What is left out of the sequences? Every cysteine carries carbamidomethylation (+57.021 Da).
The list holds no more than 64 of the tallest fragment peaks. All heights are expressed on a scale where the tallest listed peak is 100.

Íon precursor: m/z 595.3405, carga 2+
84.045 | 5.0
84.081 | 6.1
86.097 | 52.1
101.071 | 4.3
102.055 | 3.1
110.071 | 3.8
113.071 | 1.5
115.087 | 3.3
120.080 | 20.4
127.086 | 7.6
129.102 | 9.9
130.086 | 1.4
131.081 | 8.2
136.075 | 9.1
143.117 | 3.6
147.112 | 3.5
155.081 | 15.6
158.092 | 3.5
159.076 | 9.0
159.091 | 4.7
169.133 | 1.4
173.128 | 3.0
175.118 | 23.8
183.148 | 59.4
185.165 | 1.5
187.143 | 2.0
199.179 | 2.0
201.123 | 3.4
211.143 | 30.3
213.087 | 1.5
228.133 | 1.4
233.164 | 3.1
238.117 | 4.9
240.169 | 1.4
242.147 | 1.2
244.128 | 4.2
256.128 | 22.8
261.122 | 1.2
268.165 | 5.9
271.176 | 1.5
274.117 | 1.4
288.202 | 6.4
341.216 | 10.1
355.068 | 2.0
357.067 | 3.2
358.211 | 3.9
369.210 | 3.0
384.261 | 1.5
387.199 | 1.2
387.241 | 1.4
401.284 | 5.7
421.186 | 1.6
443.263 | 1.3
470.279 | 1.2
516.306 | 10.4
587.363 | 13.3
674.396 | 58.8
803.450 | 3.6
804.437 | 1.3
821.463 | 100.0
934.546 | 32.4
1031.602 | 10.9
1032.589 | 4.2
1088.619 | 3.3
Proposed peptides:
* TGPLFSWLLR, probability 0.99
Modified residues: none; Elemental formula: C58H88N14O13; Bond coverage: 9 of 9; Source protein: Uncharacterized protein (PHATRDRAFT_44343, B7FTS5); Species: Phaeodactylum tricornutum; Measured neutral mass: 1188.666 Da; Stretches of unproven order: none
Ions assigned:
- immonium L/I, 86.097
- immonium F, 120.080
- int GP-CO, 127.086
- a2, 131.081
- int GP, 155.081
- y1-NH3, 158.092
- b2, 159.076
- immonium W, 159.091
- y1, 175.118
- int PL-CO, 183.148
- int PL, 211.143
- a3, 228.133
- b3-H2O, 238.117
- b3, 256.128
- int GPL, 268.165
- y2-NH3, 271.176
- int SW, 274.117
- y2, 288.202
- a4, 341.216
- int PLF, 358.211
- b4, 369.210
- y3-NH3, 384.261
- int SWL, 387.199
- y3, 401.284
- int FSW, 421.186
- y8^2, 516.306
- y4, 587.363
- y5, 674.396
- y6-H2O, 803.450
- y6-NH3, 804.437
- y6, 821.463
- y7, 934.546
- y8, 1031.602
- y9, 1088.619

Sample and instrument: Species sampled: Phaeodactylum tricornutum. Sample details: material: cells. The peptides result from digestion with trypsin. Which instrument? Q Exactive Plus.